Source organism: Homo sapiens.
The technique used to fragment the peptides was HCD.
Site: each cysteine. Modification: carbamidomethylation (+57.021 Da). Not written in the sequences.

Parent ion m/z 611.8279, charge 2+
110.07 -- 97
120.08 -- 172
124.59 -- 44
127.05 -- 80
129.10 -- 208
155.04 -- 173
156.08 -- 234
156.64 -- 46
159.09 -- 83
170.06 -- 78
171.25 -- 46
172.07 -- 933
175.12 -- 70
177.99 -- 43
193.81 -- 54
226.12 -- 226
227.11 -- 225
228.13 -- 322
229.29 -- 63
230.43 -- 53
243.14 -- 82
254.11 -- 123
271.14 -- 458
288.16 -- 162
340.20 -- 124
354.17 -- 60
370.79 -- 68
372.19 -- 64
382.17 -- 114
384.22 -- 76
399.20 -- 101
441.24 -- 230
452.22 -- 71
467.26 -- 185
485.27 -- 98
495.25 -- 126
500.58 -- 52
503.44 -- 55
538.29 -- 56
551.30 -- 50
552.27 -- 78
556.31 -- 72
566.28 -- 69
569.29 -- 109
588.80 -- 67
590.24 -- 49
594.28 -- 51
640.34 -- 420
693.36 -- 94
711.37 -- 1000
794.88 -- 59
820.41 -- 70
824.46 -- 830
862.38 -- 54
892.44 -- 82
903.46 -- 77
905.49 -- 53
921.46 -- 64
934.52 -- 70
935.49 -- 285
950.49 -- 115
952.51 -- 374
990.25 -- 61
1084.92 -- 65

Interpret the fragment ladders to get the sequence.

Charge 2+ and m/z 611.8279 put the neutral mass of the precursor at 1221.641 Da.

y series read C-terminus first; origin at water plus a proton (19.018):
y1 156.08: +137.06 = H
y2 227.11: +71.03 = A
y3 340.20: +113.09 = L/I
y4 441.24: +101.04 = T
y6 640.34: +199.10 = possibly A + Q
y7 711.37: +71.03 = A
y8 824.46: +113.09 = L/I
y9 952.51: +128.05 = Q
From the final y ion to the whole peptide (MH+): 270.14 = possibly N + R

Beginning at a proton (1.007), read the b ions from the N-terminus:
b2 172.07: +171.06 = possibly G + N
b3 271.14: +99.07 = V
b4 399.20: +128.06 = Q

These singly charged ions give only part of the sequence: [171.06 Da]VQLA[199.10 Da]TLAH. L = Leu or Ile.

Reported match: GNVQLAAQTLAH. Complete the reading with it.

GN accounts for the 171.06 gap (calc. 171.064).
AQ accounts for the 199.10 gap (calc. 199.096).
Whole peptide: calculated 1221.647 Da, measured 1221.641.

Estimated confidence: 99%
Fragment annotation:
y7: 711.37
b2: 172.07
y8: 824.46
b3: 271.14
y6: 640.34
y9: 952.51
int VQ: 228.13
y9-NH3: 935.49
y1: 156.08
y4: 441.24
y2: 227.11
b2-NH3: 155.04
b5-NH3: 495.25
y3: 340.20
b3-NH3: 254.11
b4-NH3: 382.17
b4: 399.20
immonium H: 110.07
y7-H2O: 693.36
a3: 243.14
y5-NH3: 552.27
int QLAA: 384.22
int AAQT: 372.19